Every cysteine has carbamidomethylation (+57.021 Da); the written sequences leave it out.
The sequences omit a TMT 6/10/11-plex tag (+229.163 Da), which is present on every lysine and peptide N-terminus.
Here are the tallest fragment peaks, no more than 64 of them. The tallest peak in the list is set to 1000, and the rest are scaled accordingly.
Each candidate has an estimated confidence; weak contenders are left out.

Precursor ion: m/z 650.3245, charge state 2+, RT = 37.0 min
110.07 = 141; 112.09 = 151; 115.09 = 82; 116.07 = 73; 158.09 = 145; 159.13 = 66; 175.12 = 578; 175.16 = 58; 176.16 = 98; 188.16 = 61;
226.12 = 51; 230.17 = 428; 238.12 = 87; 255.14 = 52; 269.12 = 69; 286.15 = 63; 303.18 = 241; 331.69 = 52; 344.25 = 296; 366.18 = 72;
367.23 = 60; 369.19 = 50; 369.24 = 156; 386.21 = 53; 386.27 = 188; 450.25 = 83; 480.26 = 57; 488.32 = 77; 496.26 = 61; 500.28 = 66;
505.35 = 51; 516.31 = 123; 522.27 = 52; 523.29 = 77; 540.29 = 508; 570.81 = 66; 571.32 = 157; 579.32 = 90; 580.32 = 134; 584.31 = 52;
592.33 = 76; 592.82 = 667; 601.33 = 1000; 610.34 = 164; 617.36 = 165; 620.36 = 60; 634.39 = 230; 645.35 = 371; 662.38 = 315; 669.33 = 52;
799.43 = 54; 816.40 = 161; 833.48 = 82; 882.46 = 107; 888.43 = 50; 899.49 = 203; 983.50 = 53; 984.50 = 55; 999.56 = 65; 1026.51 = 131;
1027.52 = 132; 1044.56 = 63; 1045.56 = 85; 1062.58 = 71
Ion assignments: y1 +R at 175.12, y2 +Q at 303.18, b1 +R at 386.27, b3 +FE at 662.38, y1-17 at 158.09, y2-17 at 286.15, y3-98 at 386.21, y5-98 at 540.29, y6-98 at 669.33, y7-98 at 816.40, b2-17 at 516.31, b3-17 at 645.35, b5-17 at 799.43, b6-98 at 899.49, b6-98^2 at 450.25, a2 at 505.35, a3 at 634.39, precursor-98^2 at 601.33, Imm-R-17 at 112.09, tag ion at 230.17
Sequence: RFEPGT(+79.97)QR
ID confidence: 99%
PTMs: phosphorylation on T6 | Matched intensity: 53% | Protein match: MOB kinase activator 3C (MOB3C, Q70IA8) | Neutral mass: 1298.634 Da

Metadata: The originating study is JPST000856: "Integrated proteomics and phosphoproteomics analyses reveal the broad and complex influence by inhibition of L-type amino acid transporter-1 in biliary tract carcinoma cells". Taxonomy: Homo sapiens. Sample conditions: strain: KKU-100; material: biliary tract cancer cells; extract: IMAC phosphopeptide enrichment. The protease used was trypsin. Mass spectrometer used: Q Exactive.